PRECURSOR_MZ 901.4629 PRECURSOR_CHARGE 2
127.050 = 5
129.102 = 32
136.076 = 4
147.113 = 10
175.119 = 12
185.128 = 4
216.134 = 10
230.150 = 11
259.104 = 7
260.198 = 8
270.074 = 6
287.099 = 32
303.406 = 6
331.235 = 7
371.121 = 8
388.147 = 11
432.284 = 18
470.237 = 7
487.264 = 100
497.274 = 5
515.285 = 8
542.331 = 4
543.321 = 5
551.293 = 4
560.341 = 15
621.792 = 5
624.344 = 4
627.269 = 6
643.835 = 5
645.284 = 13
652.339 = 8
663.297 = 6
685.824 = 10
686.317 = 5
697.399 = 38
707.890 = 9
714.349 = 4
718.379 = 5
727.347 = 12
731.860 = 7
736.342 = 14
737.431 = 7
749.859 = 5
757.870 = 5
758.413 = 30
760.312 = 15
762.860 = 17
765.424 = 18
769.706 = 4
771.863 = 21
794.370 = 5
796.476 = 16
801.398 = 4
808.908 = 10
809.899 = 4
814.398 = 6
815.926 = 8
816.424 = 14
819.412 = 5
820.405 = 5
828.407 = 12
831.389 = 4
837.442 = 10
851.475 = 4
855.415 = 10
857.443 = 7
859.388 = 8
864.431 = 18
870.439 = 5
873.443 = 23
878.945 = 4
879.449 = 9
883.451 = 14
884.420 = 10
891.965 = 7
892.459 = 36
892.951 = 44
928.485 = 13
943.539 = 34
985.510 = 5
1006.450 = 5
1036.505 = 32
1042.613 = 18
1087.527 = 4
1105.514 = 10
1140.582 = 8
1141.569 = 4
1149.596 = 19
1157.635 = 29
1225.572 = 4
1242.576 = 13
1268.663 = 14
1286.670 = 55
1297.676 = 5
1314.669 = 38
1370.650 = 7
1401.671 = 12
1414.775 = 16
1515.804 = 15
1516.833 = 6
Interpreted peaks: 129.102 y1-18, 147.113 y1, 185.128 int. AI, 230.150 int. TK, 259.104 a2, 260.198 y2, 270.074 b2-17, 287.099 b2, 331.235 y3, 371.121 b3-17, 388.147 b3, 432.284 y4, 542.331 y5-18, 543.321 y5-17, 560.341 y5, 621.792 b10(2+), 627.269 b5-18, 643.835 y11(2+), 645.284 b5, 685.824 b11(2+), 697.399 y6, 707.890 y12(2+), 727.347 b12-18(2+), 736.342 b12(2+), 758.413 y13(2+), 760.312 b6, 762.860 b13-18(2+), 771.863 b13(2+), 796.476 y7, 815.926 y14(2+), 816.424 y14(2+) iso1, 828.407 b14(2+), 831.389 a7, 859.388 b7, 892.459 precursor-18(2+), 892.951 precursor-17(2+), 943.539 y8, 1006.450 b8, 1042.613 y9, 1105.514 b9, 1157.635 y10, 1242.576 b10, 1268.663 y11-18, 1286.670 y11, 1370.650 b11, 1414.775 y12
Assignment: [+57.0215]-NDTKEDVFVHQTAIK
P(correct): 80%
Competing matches: ND[+57.0215]TKEDVFVHQTAIK - 5%
Too few site-determining ions to place the modification firmly.
Observed mass: 1800.911 Da

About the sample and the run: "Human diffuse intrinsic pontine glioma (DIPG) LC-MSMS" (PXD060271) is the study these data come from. Sample source (organism): Homo sapiens. The sample: material: cells; extract: anti-Flag immunoprecipitation. Proteolysis was carried out with trypsin. Fragmentation by HCD; spectra measured on Q Exactive HF.